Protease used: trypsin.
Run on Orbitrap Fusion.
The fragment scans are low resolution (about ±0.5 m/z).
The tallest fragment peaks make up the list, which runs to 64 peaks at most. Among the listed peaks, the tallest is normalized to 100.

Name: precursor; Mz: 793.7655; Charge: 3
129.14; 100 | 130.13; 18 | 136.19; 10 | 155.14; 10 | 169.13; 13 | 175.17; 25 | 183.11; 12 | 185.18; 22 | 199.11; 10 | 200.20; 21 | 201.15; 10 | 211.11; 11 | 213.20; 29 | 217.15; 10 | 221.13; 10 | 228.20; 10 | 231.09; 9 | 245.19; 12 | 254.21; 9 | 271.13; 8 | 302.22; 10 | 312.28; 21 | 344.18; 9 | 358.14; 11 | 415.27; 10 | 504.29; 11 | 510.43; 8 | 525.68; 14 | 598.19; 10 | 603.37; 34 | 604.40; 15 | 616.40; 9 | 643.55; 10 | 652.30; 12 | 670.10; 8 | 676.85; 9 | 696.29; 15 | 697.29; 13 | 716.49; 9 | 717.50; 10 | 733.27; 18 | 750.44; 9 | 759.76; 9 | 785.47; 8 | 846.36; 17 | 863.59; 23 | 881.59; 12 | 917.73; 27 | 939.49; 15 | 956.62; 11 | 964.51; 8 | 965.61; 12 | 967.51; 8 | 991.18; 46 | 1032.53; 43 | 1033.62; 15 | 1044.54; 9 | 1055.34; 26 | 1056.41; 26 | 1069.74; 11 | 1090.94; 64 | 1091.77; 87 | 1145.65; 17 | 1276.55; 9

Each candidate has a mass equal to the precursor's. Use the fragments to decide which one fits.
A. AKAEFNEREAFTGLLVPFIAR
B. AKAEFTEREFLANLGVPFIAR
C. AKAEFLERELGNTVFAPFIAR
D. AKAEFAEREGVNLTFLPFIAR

Best fit: D
b and y ions matched in the spectrum: 9 for A, 10 for B, 9 for C and 14 for D.

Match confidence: 0.99
Explained peaks:
136.19  b3++
175.17  y1
183.11  b2-NH3
200.20  b2
228.20  y2-H2O
271.13  b3
302.22  y5++
603.37  y5
604.40  y5 13C
716.49  y6
863.59  y7
881.59  y15++
964.51  y8
1032.53  b9
1033.62  b9 13C
1055.34  y18++
1090.94  y19++